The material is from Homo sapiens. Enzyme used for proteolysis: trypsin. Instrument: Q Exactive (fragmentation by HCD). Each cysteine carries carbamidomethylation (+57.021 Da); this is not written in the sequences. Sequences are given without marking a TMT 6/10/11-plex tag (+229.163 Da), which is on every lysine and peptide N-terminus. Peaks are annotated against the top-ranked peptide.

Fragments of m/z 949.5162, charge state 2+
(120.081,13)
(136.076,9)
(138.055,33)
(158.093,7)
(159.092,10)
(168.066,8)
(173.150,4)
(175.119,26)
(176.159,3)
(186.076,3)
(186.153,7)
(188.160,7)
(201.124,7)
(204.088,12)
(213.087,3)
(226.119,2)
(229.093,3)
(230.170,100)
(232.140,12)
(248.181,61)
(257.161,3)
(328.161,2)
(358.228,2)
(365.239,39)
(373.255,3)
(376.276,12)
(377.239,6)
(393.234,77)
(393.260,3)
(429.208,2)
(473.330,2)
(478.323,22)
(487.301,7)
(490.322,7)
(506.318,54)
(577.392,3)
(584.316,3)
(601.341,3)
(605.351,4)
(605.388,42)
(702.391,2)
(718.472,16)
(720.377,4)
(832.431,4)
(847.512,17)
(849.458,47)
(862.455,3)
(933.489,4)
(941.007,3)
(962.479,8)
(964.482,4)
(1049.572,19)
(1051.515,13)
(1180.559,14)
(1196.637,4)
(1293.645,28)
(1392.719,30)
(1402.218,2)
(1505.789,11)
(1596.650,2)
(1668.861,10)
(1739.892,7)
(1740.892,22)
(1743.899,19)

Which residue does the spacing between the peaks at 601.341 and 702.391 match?
Observed difference: 101.050. Matching residue: threonine (T). Residue mass: 101.048.

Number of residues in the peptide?
The peptide is 14 residues long.

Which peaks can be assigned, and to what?
Imm-F 120.081, Imm-Y 136.076, y1-NH3 158.093, y1 175.119, internal NN 229.093, tag ion 230.170, y2-NH3 257.161, internal NNV 328.161, a1 365.239, y3 373.255, b1 393.234, internal TNNV 429.208, a2 478.323, y4 487.301, b2 506.318, a3 577.392, y5-NH3 584.316, y5 601.341, b3 605.388, y6 702.391, b4 718.472, y7-NH3 832.431, b5 847.512, y7 849.458, parent-NH3++ 941.007, y8 964.482, b7 1049.572, y9 1051.515, y10 1180.559, b8 1196.637, y11 1293.645, y12 1392.719, y13 1505.789

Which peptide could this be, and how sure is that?
YIVLESDFTNNVVR (firm, 99%)

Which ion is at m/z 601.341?
The identity of the m/z 601.341 peak is y5: the last 5 residues (NNVVR), charge 1+.